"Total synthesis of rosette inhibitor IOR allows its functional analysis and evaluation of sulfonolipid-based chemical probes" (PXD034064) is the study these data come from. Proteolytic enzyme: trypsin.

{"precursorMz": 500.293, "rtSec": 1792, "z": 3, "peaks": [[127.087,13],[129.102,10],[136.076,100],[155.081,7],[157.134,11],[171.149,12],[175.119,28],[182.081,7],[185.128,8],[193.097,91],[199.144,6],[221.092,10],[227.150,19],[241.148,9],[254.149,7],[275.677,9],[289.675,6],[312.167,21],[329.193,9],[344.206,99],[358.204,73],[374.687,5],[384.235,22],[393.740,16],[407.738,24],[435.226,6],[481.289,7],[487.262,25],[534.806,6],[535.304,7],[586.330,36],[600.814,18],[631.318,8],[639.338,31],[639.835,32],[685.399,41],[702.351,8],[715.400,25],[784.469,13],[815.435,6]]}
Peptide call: LRNPPHVVVGTPGR
Probability correct: 0.99
Molecular formula: C66H111N23O17; Theoretical neutral mass: 1497.8528 Da; Intensity explained: 39%; Bond coverage: 9 of 13; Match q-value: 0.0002; Source protein: RNA helicase (PTSG_00085, F2TVH0); Protein positions: 160-173; Neutral mass: 1497.857 Da; Residues the ladder does not order: L1-N3, G10-T11, P12-G13
Fragment annotation: 358.204 (b6^2), 685.399 (y7), 586.330 (y6), 175.119 (y1), 487.262 (y5), 715.400 (b6), 407.738 (b7^2), 384.235 (b3), 312.167 (y3-NH3), 127.087 (b2-NH3^2), 784.469 (y8), 329.193 (y3), 241.148 (b4^2), 481.289 (b4), 289.675 (b5^2)